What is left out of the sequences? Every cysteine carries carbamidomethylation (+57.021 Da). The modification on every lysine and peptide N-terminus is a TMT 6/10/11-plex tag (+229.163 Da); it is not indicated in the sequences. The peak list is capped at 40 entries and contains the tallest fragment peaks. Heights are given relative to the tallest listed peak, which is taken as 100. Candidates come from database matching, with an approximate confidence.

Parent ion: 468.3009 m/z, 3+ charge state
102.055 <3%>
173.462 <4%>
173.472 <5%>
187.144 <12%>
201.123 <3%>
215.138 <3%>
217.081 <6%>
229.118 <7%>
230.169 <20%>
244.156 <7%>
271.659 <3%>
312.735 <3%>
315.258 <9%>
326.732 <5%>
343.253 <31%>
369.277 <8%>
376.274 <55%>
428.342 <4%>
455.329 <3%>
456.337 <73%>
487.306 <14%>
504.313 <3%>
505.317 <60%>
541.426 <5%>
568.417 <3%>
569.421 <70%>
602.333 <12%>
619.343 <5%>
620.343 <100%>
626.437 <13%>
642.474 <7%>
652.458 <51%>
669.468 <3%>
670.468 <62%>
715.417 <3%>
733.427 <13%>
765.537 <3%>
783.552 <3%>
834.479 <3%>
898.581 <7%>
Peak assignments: 102.055 [E immonium], 187.144 [internal LT-CO], 201.123 [internal LD-CO], 215.138 [internal LT], 229.118 [internal LD], 230.169 [intact tag], 244.156 [y(2)-H2O++], 315.258 [a(1)], 343.253 [b(1)], 376.274 [y(1)], 428.342 [a(2)], 456.337 [b(2)], 487.306 [y(2)-H2O], 505.317 [y(2)], 541.426 [a(3)], 569.421 [b(3)], 602.333 [y(3)-H2O], 620.343 [y(3)], 642.474 [a(4)], 652.458 [b(4)-H2O], 670.468 [b(4)], 715.417 [y(4)-H2O], 733.427 [y(4)], 765.537 [b(5)-H2O], 783.552 [b(5)], 834.479 [y(5)], 898.581 [b(6)]
Rank 1: ILLTLDEK
Match confidence: 99%
Elemental formula: C59[13C]8H117N11[15N]2O18
Monoisotopic mass: 1401.8849 Da
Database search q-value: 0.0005
Organism: Chaetomium thermophilum

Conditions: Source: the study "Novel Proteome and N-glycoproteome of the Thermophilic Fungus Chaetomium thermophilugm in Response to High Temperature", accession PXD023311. Sample species: Thermochaetoides thermophila. Proteolytic enzyme: trypsin. Acquisition: HCD on Q Exactive Plus.